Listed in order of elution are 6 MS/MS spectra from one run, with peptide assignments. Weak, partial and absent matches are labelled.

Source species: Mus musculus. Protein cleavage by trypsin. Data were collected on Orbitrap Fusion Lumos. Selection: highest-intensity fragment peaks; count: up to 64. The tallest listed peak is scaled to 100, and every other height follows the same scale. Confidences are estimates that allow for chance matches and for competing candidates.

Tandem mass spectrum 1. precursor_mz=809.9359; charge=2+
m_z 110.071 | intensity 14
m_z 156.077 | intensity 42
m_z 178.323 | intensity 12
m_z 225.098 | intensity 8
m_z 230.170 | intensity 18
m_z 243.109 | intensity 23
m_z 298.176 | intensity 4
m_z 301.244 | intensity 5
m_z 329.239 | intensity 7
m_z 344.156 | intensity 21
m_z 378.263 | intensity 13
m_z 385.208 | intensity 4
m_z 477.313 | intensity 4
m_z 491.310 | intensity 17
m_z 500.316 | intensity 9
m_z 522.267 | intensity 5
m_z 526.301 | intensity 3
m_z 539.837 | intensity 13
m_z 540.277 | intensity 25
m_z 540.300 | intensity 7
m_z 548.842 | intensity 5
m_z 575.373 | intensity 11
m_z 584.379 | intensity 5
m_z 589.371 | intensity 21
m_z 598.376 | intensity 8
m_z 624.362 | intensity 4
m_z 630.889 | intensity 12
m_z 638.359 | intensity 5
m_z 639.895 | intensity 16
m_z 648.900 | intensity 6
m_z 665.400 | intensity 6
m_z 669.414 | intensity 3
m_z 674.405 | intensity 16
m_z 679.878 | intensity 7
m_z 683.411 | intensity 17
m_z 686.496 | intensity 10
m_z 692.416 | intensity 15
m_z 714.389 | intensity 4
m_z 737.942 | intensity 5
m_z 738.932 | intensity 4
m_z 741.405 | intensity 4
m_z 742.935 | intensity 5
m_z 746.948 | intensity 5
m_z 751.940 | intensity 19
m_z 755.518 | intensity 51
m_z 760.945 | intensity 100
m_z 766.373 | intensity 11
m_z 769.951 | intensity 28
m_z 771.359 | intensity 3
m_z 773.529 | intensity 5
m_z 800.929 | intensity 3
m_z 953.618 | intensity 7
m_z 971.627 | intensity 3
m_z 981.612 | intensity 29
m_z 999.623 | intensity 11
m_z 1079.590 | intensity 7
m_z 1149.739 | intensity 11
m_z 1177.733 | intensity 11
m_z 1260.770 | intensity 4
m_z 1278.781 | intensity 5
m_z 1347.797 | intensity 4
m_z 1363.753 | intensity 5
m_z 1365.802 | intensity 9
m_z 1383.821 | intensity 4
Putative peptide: (tmt)-VK(tmt)S(ph)PEPVTSH
Conf.: 0.99
Modifications: a TMT 6/10/11-plex tag on the N-terminus, a TMT 6/10/11-plex tag on K2 and phosphorylation on S3; Molecular formula: C63[13C]8H118N15[15N]2O23P; From protein: Titin (Ttn, A2ASS6); Observed mass: 1617.857 Da; Residues the ladder does not order: P4-E5, P6-V7
Ions assigned:
760.945: precursor-H3PO4++
755.518: b3-H3PO4
156.077: y1
981.612: b5-H3PO4
540.277: y5
243.109: y2
344.156: y3
589.371: b7-H3PO4++
230.170: intact tag
491.310: b5-H3PO4++
683.411: b9-H3PO4++
639.895: b8-H3PO4++
110.071: imm H
539.837: b6-H3PO4++
1177.733: b7-H3PO4
766.373: y7
686.496: b2
1365.802: b9-H3PO4
225.098: y2-H2O
1079.590: b5
329.239: b1
679.878: b8-H2O++
540.300: b5++
638.359: b7++
301.244: a1
522.267: y5-H2O
1278.781: b8-H3PO4
298.176: int PVT
385.208: int PVTS
800.929: precursor-H2O++

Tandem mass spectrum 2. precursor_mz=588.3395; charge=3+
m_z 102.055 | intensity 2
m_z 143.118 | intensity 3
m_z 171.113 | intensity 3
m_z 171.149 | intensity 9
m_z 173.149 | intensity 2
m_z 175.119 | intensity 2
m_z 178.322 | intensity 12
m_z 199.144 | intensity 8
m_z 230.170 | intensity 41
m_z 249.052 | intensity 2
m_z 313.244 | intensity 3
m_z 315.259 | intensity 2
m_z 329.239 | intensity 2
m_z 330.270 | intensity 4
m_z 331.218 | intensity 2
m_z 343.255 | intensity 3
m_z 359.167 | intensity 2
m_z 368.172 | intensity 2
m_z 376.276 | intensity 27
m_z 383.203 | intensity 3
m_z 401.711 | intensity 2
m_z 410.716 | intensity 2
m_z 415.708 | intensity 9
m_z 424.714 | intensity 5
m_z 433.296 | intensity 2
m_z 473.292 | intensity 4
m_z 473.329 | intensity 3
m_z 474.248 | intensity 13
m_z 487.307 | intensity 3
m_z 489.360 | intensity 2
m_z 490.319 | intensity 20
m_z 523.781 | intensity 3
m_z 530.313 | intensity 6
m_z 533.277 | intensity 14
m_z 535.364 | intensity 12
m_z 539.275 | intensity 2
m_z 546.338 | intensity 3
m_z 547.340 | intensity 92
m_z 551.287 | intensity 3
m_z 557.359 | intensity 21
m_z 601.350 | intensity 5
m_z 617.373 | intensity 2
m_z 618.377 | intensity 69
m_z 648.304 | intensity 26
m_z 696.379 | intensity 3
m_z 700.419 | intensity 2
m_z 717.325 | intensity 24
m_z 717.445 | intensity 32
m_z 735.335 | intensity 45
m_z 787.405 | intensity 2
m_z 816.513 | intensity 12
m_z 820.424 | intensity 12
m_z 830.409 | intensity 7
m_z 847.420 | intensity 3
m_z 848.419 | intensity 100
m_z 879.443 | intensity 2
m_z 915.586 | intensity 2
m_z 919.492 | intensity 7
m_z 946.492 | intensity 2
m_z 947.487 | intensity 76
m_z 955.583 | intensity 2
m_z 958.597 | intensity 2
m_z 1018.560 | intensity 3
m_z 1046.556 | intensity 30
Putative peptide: (tmt)-TSDN(deam)SIVVVAGNK(tmt)
Conf.: 0.99
Modifications: a TMT 6/10/11-plex tag on the N-terminus, deamidation on N4 and a TMT 6/10/11-plex tag on K13; Molecular formula: C70[13C]8H133N17[15N]2O26; From protein: Myosin-binding protein C, fast-type (Mybpc2, Q5XKE0); Observed mass: 1761.997 Da; Residues the ladder does not order: S2-D3
Ions assigned:
848.419: b6
547.340: y3
947.487: b7
618.377: y4
735.335: b5
230.170: intact tag
717.445: y5
1046.556: b8
376.276: y1
648.304: b4
717.325: b5-H2O
490.319: y2
533.277: b3
816.513: y6
820.424: a6
171.149: int VV-CO
199.144: int VV
830.409: b6-H2O
919.492: a7
530.313: y3-NH3
601.350: y4-NH3
473.292: y2-NH3
1018.560: a8
143.118: int VA-CO
171.113: int VA
915.586: y7
331.218: b1
700.419: y5-NH3

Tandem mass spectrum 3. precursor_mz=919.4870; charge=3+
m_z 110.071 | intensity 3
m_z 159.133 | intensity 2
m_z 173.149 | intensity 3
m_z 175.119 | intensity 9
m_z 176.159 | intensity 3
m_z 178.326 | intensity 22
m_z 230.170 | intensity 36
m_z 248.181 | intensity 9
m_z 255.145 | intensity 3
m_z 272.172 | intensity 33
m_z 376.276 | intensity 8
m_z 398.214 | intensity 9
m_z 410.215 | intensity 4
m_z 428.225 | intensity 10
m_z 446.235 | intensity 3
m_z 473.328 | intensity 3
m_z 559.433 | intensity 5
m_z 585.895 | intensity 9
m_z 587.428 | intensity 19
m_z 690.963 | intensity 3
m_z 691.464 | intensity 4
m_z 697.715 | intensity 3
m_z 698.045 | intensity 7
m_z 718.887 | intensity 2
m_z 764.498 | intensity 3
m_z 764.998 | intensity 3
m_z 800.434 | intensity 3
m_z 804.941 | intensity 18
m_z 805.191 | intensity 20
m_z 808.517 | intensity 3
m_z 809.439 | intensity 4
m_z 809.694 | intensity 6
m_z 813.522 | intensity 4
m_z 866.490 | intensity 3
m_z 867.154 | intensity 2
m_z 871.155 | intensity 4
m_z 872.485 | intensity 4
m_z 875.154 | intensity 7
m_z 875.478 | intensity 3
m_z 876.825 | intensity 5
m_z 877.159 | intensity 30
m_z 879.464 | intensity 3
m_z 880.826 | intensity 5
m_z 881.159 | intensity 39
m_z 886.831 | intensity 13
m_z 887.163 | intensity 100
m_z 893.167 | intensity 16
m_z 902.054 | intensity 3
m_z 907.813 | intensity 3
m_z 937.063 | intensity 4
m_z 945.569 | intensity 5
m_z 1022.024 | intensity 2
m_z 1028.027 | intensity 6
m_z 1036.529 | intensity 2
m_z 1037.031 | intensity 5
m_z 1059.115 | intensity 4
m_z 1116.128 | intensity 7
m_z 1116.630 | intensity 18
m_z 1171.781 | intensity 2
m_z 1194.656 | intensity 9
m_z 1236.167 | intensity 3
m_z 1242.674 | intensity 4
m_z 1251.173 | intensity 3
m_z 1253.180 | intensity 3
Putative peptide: (tmt)-K(tmt)PEK(tmt)PLFSSTSPQ(deam)DS(ph)SPR
Conf.: 0.60
Alternative assignments: (tmt)-K(tmt)PEK(tmt)PLFSSTSPQDSS(ph)PR at M+1, probability 0.20; (tmt)-K(tmt)PEK(tmt)PLFSSTS(ph)PQDSSPR at M+1, probability 0.05
Observed mass: 2755.439 Da
Ions assigned for the leading candidate:
230.170: intact tag
272.172: y2
587.428: b1
1116.630: b14++ 13C
886.831: precursor-H3PO4+++
428.225: y4-H3PO4
585.895: b4++
175.119: y1
1116.128: b14++
945.569: b11++
1037.031: y17-H3PO4++ 13C
559.433: a1
691.464: b6++ 13C
813.522: b3
1242.674: b17-H3PO4++
937.063: b11-NH3++
902.054: b10++
690.963: b6++
764.998: b7++ 13C
255.145: y2-NH3
764.498: b7++
1036.529: y17-H3PO4++

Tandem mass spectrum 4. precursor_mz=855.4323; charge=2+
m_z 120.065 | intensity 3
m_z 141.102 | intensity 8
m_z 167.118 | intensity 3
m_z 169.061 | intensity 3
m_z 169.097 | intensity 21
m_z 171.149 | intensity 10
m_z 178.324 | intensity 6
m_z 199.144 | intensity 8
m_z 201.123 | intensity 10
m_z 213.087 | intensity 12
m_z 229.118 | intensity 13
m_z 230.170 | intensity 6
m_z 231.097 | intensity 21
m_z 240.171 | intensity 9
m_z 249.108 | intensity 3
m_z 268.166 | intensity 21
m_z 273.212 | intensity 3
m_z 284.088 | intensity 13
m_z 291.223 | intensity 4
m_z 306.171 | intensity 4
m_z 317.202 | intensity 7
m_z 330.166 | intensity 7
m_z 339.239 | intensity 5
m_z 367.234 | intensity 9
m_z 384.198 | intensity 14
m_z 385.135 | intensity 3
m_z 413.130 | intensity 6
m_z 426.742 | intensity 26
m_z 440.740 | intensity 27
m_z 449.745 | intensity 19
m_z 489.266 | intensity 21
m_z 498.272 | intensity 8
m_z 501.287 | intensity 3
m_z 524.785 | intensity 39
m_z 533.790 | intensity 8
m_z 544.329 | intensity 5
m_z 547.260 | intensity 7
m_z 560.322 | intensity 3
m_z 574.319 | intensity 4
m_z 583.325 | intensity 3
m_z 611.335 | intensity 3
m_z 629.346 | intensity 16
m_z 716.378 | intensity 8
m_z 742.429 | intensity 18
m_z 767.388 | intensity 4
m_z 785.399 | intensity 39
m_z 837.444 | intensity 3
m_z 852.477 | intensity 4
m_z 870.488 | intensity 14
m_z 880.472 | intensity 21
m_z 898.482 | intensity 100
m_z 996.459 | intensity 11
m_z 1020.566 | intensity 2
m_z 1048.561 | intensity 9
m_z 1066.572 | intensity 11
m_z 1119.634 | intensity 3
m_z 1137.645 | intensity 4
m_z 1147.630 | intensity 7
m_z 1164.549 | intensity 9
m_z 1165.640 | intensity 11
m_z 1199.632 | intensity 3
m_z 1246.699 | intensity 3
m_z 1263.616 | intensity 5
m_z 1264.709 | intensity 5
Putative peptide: (tmt)-SPSQSS(ph)LPAVVVET
Conf.: 0.98
Modifications: a TMT 6/10/11-plex tag on the N-terminus and phosphorylation on S6; Molecular formula: C68[13C]4H122N16[15N]O28P; From protein: Bridging integrator 1 (Bin1, A0A3Q4EBK4); Observed mass: 1708.850 Da; Residues the ladder does not order: P2-S3, S6-L7, P8-A9
Ions assigned:
898.482: b7-H3PO4
785.399: b6-H3PO4
231.097: y2-H2O
268.166: int PAV
629.346: b4
1066.572: b9-H3PO4
996.459: b7
1165.640: b10-H3PO4
367.234: int PAVV
1164.549: b9
716.378: b5
317.202: b1
330.166: y3-H2O
230.170: intact tag
1263.616: b10
1264.709: b11-H3PO4
501.287: b3
611.335: b4-H2O
249.108: y2
120.065: y1

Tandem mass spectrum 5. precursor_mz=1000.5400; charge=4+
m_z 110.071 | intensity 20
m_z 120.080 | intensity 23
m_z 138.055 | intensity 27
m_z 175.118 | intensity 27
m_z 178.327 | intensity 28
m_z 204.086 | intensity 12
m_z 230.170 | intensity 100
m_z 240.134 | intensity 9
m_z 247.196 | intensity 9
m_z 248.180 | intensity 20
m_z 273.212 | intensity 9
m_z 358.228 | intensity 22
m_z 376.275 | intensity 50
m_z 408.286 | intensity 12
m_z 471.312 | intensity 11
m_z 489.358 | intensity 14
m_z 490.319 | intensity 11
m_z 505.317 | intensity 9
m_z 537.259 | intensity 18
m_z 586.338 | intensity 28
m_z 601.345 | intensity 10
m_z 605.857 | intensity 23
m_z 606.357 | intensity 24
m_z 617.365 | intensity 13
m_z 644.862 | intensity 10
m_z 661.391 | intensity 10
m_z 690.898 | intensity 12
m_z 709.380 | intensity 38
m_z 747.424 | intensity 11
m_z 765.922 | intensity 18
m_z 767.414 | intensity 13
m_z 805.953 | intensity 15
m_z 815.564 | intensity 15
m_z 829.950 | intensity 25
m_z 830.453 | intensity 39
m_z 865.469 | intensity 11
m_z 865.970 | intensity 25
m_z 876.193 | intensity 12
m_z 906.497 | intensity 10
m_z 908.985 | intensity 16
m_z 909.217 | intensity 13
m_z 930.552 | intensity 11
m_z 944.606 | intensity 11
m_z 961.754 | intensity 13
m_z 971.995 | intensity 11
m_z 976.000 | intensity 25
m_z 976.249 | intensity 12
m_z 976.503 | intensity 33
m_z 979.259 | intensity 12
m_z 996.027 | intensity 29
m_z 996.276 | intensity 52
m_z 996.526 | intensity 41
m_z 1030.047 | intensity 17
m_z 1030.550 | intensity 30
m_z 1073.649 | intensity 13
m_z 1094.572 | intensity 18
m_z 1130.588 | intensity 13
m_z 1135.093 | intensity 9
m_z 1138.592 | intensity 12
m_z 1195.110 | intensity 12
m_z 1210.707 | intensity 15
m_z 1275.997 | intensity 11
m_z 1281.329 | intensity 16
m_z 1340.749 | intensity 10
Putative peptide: (tmt)-QIDQ(deam)EK(tmt)SELQASLEEAEASLEHEEGK(tmt)ILR at M+1
Conf.: 0.90
Modifications: a TMT 6/10/11-plex tag on the N-terminus, deamidation on Q4, a TMT 6/10/11-plex tag on K6 and a TMT 6/10/11-plex tag on K26; Molecular formula: C163[13C]12H288N41[15N]3O61; From protein: Myosin-4 (Myh4, Q5SX39); Observed mass: 3998.131 Da (M+1 peak); Residues the ladder does not order: Q4-K6, L13-E14, A16-E17, A18-E21, G25-L28
Ions assigned:
230.170: intact tag
996.276: precursor-NH3++++ 13C
996.526: precursor-NH3++++ 13C2
830.453: b10++ 13C
709.380: b8++
1030.550: b14++ 13C
996.027: precursor-NH3++++
586.338: b3
175.118: y1
865.970: b11++ 13C
829.950: b10++
606.357: y8++ 13C
605.857: y8++
358.228: b1
110.071: imm H
765.922: b9++
1094.572: b15++
1030.047: b14++
908.985: b12++
805.953: y12++
815.564: y5
1210.707: y8
1073.649: y7
408.286: y5++
471.312: b2
944.606: y6
865.469: b11++
601.345: b6++
644.862: b7++
1135.093: y18++

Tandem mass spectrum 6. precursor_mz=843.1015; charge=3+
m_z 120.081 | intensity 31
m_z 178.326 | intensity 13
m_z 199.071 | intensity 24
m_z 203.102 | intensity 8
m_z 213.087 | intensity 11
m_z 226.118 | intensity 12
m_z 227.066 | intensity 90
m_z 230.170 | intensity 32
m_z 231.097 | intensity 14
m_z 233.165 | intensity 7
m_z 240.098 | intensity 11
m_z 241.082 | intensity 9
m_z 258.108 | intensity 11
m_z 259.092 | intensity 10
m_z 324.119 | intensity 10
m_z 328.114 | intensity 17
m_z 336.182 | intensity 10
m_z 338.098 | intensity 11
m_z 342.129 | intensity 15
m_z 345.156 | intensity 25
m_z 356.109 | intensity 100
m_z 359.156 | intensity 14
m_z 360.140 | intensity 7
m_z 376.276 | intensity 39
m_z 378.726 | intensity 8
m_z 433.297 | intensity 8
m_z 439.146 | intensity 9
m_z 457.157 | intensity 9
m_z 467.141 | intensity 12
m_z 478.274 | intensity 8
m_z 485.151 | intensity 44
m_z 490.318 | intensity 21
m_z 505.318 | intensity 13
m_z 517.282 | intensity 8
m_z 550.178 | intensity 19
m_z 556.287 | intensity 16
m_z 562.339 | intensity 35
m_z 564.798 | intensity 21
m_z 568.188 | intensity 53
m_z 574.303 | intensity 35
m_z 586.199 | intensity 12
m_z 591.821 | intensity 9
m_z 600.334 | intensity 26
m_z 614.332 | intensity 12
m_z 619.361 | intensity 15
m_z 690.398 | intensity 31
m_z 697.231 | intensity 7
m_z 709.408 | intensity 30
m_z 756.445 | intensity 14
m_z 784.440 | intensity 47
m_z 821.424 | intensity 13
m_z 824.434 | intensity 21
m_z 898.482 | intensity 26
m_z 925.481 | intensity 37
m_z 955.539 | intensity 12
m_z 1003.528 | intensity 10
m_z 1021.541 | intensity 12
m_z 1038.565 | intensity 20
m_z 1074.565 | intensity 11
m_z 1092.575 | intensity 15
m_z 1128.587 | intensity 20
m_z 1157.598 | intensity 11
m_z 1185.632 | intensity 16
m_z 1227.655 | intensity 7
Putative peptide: (tmt)-EASGPINFT(ph)VFLTMFGEK(tmt) at M+1
Conf.: 0.95
Modifications: a TMT 6/10/11-plex tag on the N-terminus, phosphorylation on T9 and a TMT 6/10/11-plex tag on K18; Molecular formula: C108[13C]8H179N22[15N]2O34PS; Observed mass: 2526.283 Da (M+1 peak); Residues the ladder does not order: E1-S3, P5-I6, F8-M14
Ions assigned:
784.440: b6
376.276: y1
574.303: b4
562.339: y3
230.170: intact tag
120.081: imm F
709.408: y4
898.482: b7
1128.587: b9-H3PO4
556.287: b4-H2O
756.445: a6
505.318: y2
517.282: b3
1227.655: b10-H3PO4